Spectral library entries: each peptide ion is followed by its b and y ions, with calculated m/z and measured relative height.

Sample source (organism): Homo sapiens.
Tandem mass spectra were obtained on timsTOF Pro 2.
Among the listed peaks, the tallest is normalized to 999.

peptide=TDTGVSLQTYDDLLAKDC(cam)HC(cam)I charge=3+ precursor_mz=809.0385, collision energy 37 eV
217.082 538 b2
292.133 500 y2
318.130 666 b3
375.151 589 b4
429.191 282 y3
452.194 295 y7++
474.219 435 b5
561.251 435 b6
565.278 128 y9++
589.222 128 y4
622.792 346 y10++
674.336 768 b7
680.305 704 y11++
704.249 384 y5
761.837 999 y12++
802.394 538 b8
812.361 359 y13++
832.344 410 y6
876.390 448 y14++
903.381 563 y7
932.932 474 y15++
976.448 717 y16++
1016.465 295 y8
1025.982 615 y17++
1054.493 858 y18++
1129.549 128 y9
1244.576 423 y10
1296.559 282 b12
1522.667 128 y12
1623.714 461 y13

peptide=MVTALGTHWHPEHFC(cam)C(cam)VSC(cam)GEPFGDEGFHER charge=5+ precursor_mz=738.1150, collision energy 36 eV
304.162 687 y2
323.159 269 y5++
332.164 892 b3
387.680 655 y6++
403.201 827 b4
441.220 107 y3
473.704 591 y8++
547.239 236 y9++
588.289 634 y4
595.765 999 y10++
645.310 945 y5
660.286 408 y11++
680.827 537 b12++
688.797 419 y12++
768.812 644 y13++
774.353 580 y6
889.380 537 y7
902.906 129 b15++
946.401 827 y8
1032.455 419 b17++
1093.470 494 y9
1095.427 226 y18++
1134.551 559 b10
1184.498 247 b20++
1190.522 118 y10
1360.647 913 b12
1376.587 236 y12
1644.774 107 b14

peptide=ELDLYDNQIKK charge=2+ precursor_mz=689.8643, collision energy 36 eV
275.208 825 y2
358.161 507 b3
388.292 724 y3
471.245 709 b4
516.350 362 y4
630.393 999 y5
745.420 145 y6
908.484 637 y7
1021.568 145 y8
1136.595 319 y9

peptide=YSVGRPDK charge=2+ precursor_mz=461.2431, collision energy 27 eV
251.103 635 b2
350.171 999 b3
359.193 457 y3
572.315 85 y5
671.383 194 y6
758.416 418 y7

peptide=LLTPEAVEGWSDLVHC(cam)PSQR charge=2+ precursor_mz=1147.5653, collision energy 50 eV
487.262 634 y4
647.293 480 y5
724.424 999 b7
784.352 442 y6
883.420 403 y7
1198.563 230 y10
1441.664 768 y12
1570.707 730 y13
1647.838 461 b15

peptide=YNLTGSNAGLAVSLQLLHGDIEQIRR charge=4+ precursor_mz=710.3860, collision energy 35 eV
278.114 807 b2
391.198 658 b3
407.748 999 y6++
492.245 350 b4
562.302 475 y9++
572.363 633 y4
618.844 216 y10++
675.386 366 y11++
739.415 300 y12++
795.957 516 y13++
821.379 200 b8
839.473 500 y14++
878.400 200 b9
889.008 599 y15++
924.526 208 y16++
981.068 433 y17++
1009.579 391 y18++
1045.097 216 y19++
1102.119 117 y20++
1145.635 583 y21++
1174.146 83 y22++

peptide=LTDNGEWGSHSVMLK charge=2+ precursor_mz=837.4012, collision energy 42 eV
391.237 397 y3
444.209 999 b4
490.306 671 y4
577.338 383 y5
714.397 192 y6
801.429 561 y7
858.450 671 y8
1044.530 301 y9
1097.465 671 b10
1173.572 725 y10
1184.497 616 b11
1283.565 164 b12
1344.636 137 y12
1459.663 301 y13